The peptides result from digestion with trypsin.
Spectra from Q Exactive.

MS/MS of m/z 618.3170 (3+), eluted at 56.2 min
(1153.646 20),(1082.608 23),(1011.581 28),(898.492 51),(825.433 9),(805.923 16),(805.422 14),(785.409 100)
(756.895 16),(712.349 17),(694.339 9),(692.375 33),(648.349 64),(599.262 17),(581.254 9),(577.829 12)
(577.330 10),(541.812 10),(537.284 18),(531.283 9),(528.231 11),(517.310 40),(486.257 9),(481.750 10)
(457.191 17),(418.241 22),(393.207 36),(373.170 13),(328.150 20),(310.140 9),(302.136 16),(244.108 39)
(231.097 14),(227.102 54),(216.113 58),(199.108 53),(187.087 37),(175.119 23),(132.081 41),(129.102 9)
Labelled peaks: [(175.119, "y1"), (199.108, "internal PE-CO"), (216.113, "a2"), (227.102, "internal PE"), (231.097, "internal ET"), (244.108, "b2"), (302.136, "internal TEA"), (310.140, "internal PET-H2O"), (328.150, "internal PET"), (373.170, "internal TEAA"), (393.207, "y7++"), (418.241, "y4"), (457.191, "internal PETE"), (517.310, "y5"), (528.231, "internal PETEA"), (537.284, "y15+++"), (541.812, "y10++"), (577.330, "y11++"), (577.829, "y11++ isotope"), (648.349, "y6"), (692.375, "y13++"), (756.895, "y14++"), (785.409, "y7"), (805.422, "y15++"), (805.923, "y15++ isotope"), (898.492, "y8"), (1011.581, "y9"), (1082.608, "y10"), (1153.646, "y11")]
Match: GWPETEAALIHMVTAAR
Conf.: 99%
PTMs: none; Monoisotopic mass: 1851.9302 Da; Error: -0.5 ppm; Intensity explained: 83%; Measured neutral mass: 1851.929 Da; Order not shown by the fragments: G1-W2, T5-E6, T14-A16